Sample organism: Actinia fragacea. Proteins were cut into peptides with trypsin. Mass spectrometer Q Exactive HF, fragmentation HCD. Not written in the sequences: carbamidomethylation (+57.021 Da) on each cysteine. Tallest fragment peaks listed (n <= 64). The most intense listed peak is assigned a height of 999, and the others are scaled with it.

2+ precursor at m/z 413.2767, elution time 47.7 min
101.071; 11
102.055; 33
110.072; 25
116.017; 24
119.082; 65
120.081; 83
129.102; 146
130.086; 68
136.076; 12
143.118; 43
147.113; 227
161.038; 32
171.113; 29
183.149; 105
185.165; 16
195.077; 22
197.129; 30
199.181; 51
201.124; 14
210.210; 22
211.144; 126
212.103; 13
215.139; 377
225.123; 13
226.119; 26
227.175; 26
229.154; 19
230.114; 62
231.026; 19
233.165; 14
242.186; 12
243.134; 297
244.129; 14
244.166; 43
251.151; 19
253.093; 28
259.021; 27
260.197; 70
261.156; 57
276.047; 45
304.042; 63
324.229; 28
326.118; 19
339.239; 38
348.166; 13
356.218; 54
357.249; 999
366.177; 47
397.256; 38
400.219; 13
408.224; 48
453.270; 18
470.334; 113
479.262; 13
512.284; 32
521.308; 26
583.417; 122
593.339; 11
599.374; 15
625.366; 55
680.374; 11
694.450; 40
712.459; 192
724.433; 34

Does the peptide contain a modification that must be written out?
The answer is no.

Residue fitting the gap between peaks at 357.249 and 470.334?
A residue mass of 113.084, that of leucine or isoleucine (L/I), matches the observed gap of 113.085.

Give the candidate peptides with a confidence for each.
IEIIPLK
Assignment confidence: 0.98

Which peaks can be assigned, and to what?
357.249 [y3], 215.139 [a2], 243.134 [b2], 147.113 [y1], 712.459 [y6], 129.102 [y1-H2O], 211.144 [internal IP], 583.417 [y5], 470.334 [y4], 183.149 [internal IP-CO], 260.197 [y2], 130.086 [y1-NH3], 356.218 [b3], 199.181 [internal II-CO], 694.450 [y6-H2O], 339.239 [y3-H2O], 102.055 [imm(E)], 324.229 [internal IIP], 227.175 [internal II], 453.270 [internal EIIP], 225.123 [b2-H2O], 242.186 [y2-H2O]
Likely interfering peptide: TQIGLVLDHLK, 3+, precursor 412.92. Ions: 230.114 [b2], 397.256 [y3], 400.219 [b4], 512.284 [y4], 625.366 [y5], 724.433 [y6]